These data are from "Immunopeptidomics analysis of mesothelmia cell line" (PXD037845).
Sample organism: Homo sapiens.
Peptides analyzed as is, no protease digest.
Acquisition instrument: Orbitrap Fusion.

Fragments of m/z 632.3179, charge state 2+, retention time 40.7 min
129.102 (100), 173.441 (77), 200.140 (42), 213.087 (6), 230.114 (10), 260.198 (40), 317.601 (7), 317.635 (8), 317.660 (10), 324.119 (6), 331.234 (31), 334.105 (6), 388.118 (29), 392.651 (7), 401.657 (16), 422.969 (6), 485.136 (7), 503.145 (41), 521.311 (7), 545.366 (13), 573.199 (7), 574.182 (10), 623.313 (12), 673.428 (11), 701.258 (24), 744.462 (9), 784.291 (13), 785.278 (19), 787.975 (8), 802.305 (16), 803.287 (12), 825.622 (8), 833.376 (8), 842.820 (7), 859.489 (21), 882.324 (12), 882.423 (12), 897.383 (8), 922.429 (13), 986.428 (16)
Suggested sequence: QEM(+15.99)DAQTIAKL
Conf.: very high
Alternative assignments: none
Mods: oxidation on M3; Error: +2.8 ppm; Organism: Homo sapiens; Order taken from the database: Q1-M3, T7-I8, K10-L11
Matched peaks: 200.140 [AK internal] | 503.145 [b4-NH3] | 260.198 [y2] | 331.234 [y3] | 388.118 [b3-NH3] | 701.258 [b6-H2O] | 859.489 [y8] | 986.428 [b9-H2O] | 802.305 [b7-H2O] | 545.366 [y5] | 803.287 [b7-NH3] | 623.313 [parent-H2O^2] | 673.428 [y6] | 574.182 [b5-NH3] | 230.114 [a2] | 744.462 [y7] | 573.199 [b5-H2O] | 334.105 [M(+15.99)DA internal]